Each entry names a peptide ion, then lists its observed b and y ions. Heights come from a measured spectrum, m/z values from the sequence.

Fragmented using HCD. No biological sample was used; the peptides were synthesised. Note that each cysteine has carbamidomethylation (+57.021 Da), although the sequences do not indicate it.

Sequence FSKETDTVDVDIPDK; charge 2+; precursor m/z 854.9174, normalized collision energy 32
147.113	10	y1
235.108	3	b2
262.140	10	y2
359.193	100	y3
363.203	6	b3
472.277	28	y4
492.245	19	b4
512.235	2	b9²⁺
587.304	10	y5
593.293	6	b5
619.283	2	b11²⁺
686.372	9	y6
708.320	9	b6
737.867	19	y13²⁺
781.383	10	y14²⁺
781.865	4	b14²⁺
801.399	12	y7
809.368	3	b7
900.467	5	y8
908.436	6	b8
1001.515	11	y9
1023.463	8	b9
1116.542	13	y10
1122.531	4	b10
1217.590	21	y11
1237.558	14	b11
1346.632	15	y12
1350.642	8	b12
1474.727	1	y13

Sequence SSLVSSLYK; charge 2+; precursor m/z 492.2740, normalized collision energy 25
147.113	6	y1
175.071	35	b2
288.155	31	b3
310.176	7	y2
348.700	1	y6²⁺
387.224	11	b4
405.242	22	y7²⁺
423.260	2	y3
448.758	5	y8²⁺
474.256	4	b5
510.292	11	y4
597.324	92	y5
696.393	100	y6
809.477	66	y7
837.435	2	b8
896.509	7	y8

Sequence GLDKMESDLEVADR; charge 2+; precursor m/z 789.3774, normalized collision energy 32
171.113	12	b2
175.119	41	y1
286.140	8	b3
290.146	4	y2
361.183	15	y3
414.235	7	b4
460.251	18	y4
545.275	25	b5
589.294	11	y5
646.811	27	y11²⁺
702.378	34	y6
704.325	18	y12²⁺
761.350	3	b7
817.405	16	y7
876.377	5	b8
904.437	61	y8
1033.480	96	y9
1118.503	5	b10
1164.520	100	y10
1288.609	1	b12
1292.615	6	y11
1403.636	1	b13
1407.642	8	y12

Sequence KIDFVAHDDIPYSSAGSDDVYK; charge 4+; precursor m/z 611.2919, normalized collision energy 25
147.113	4	y1
310.176	6	y2
357.213	2	b3
363.669	3	y6²⁺
392.180	2	y7²⁺
409.245	3	y3
417.884	11	b11³⁺
427.698	7	y8²⁺
471.214	7	y9²⁺
472.238	2	b12³⁺
501.249	4	b13³⁺
504.282	1	b4
514.730	5	y10²⁺
521.254	13	b9²⁺
577.796	81	b10²⁺
626.322	42	b11²⁺
639.298	8	y5
707.854	35	b12²⁺
726.330	18	y6
751.370	16	b13²⁺
783.352	100	y7
794.886	13	b14²⁺
830.404	4	b15²⁺
854.389	22	y8
941.421	14	y9
1028.453	9	y10
1154.584	10	b10

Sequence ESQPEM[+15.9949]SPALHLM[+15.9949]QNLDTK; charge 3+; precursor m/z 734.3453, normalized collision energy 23
147.113	1	y1
217.082	1	b2
248.160	7	y2
345.140	7	b3
614.821	1	y10²⁺
698.866	9	y12²⁺
718.373	1	y6
742.382	16	y13²⁺
806.361	1	b14²⁺
815.900	11	y14²⁺
865.408	2	y7
880.421	4	y15²⁺
919.924	3	b16²⁺
928.948	100	y16²⁺
977.438	2	b17²⁺
992.977	1	y17²⁺

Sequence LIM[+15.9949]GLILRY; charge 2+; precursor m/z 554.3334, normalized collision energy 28
182.081	2	y1
227.175	28	b2
338.182	7	y2
374.211	17	b3
431.232	8	b4
441.249	32	y7²⁺
451.266	14	y3
463.796	6	b8²⁺
497.791	21	y8²⁺
544.316	6	b5
564.350	25	y4
657.400	3	b6
677.434	7	y5
734.456	61	y6
770.484	1	b7
881.491	100	y7
926.586	1	b8
994.575	5	y8

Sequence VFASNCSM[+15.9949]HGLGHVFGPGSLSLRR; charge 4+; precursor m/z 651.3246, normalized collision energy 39
175.119	100	y1
247.144	46	b2
443.267	10	y8²⁺
471.778	35	y9²⁺
545.312	41	y10²⁺
563.981	11	y16³⁺
594.846	25	y11²⁺
663.375	11	y12²⁺
691.321	8	b20³⁺
691.886	34	y13²⁺
733.362	8	y20³⁺
748.428	12	y14²⁺
776.939	48	y15²⁺
845.468	32	y16²⁺
942.548	15	y9
1089.616	10	y10

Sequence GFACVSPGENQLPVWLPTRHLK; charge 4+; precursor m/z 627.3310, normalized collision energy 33
147.113	6	y1
205.097	23	b2
260.197	5	y2
276.134	12	b3
376.232	9	y6²⁺
397.256	3	y3
416.252	11	y10³⁺
432.774	3	y7²⁺
436.165	7	b4
525.814	15	y8²⁺
535.233	11	b5
553.357	1	y4
575.348	6	y9²⁺
622.265	8	b6
623.875	100	y10²⁺
629.020	14	y16³⁺
654.405	2	y5
658.030	6	y17³⁺
680.417	20	y11²⁺
719.318	1	b7
744.446	4	y12²⁺
751.457	59	y6
776.340	2	b8
801.467	7	y13²⁺
864.541	14	y7
894.499	4	y15²⁺
905.382	3	b9
943.026	9	y16²⁺
986.542	3	y17²⁺
1019.425	1	b10
1050.621	16	y8
1147.484	4	b11
1246.742	10	y10

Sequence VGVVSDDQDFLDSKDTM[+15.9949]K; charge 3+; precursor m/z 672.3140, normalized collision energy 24
147.113	1	y1
157.097	7	b2
256.166	28	b3
294.148	1	y2
355.234	7	b4
363.179	1	y6²⁺
395.196	2	y3
420.692	1	y7²⁺
442.266	1	b5
477.234	1	y8²⁺
510.223	1	y4
550.768	2	y9²⁺
557.293	1	b6
608.282	1	y10²⁺
638.318	1	y5
672.311	79	y11²⁺
672.320	79	b7
725.350	3	y6
729.824	7	y12²⁺
787.338	17	y13²⁺
810.873	1	b15²⁺
830.854	100	y14²⁺
840.377	3	y7
880.388	77	y15²⁺
915.405	1	b9
929.922	10	y16²⁺
953.461	2	y8
958.433	33	y17²⁺
1100.529	2	y9
1215.556	1	y10
1343.615	1	y11

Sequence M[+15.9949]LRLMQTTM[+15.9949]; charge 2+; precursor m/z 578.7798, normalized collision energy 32
166.053	100	y1
261.127	9	b2
267.101	16	y2
395.209	3	b6²⁺
661.352	7	b5
789.411	8	b6
890.459	10	b7
991.506	14	b8

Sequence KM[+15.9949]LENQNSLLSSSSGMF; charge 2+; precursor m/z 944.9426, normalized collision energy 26
166.086	16	y1
276.138	10	b2
297.127	40	y2
354.148	6	y3
389.222	8	b3
441.180	24	y4
481.224	5	b8²⁺
518.264	20	b4
528.212	22	y5
537.766	11	b9²⁺
594.308	23	b10²⁺
615.244	26	y6
632.307	16	b5
637.824	19	b11²⁺
702.276	55	y7
760.366	19	b6
796.883	32	b15²⁺
815.360	38	y8
862.403	68	b16²⁺
874.409	21	b7
928.444	17	y9
961.441	22	b8
1015.477	7	y10
1074.525	58	b9
1187.609	100	b10
1274.641	30	b11
1361.673	10	b12
1448.705	8	b13

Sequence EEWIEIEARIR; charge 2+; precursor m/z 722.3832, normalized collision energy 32
175.119	46	y1
259.092	33	b2
288.203	9	y2
379.238	26	y6²⁺
443.759	8	y7²⁺
444.304	2	y3
445.172	42	b3
500.301	13	y8²⁺
515.341	34	y4
558.256	12	b4
593.341	100	y9²⁺
644.384	17	y5
657.862	36	y10²⁺
687.298	9	b5
757.468	21	y6
800.383	4	b6
886.510	33	y7
929.425	2	b7
999.595	20	y8
1156.563	12	b9
1185.674	6	y9
1269.647	10	b10

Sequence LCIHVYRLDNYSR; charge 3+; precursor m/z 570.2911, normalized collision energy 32
175.119	8	y1
274.122	32	b2
387.206	2	b3
425.214	2	y3
462.238	4	y7²⁺
471.753	2	b7²⁺
524.265	5	b4
539.257	15	y4
543.770	25	y8²⁺
585.808	2	b9²⁺
593.304	45	y9²⁺
623.333	3	b5
642.830	1	b10²⁺
654.284	2	y5
661.834	100	y10²⁺
718.376	92	y11²⁺
767.368	4	y6
798.391	61	y12²⁺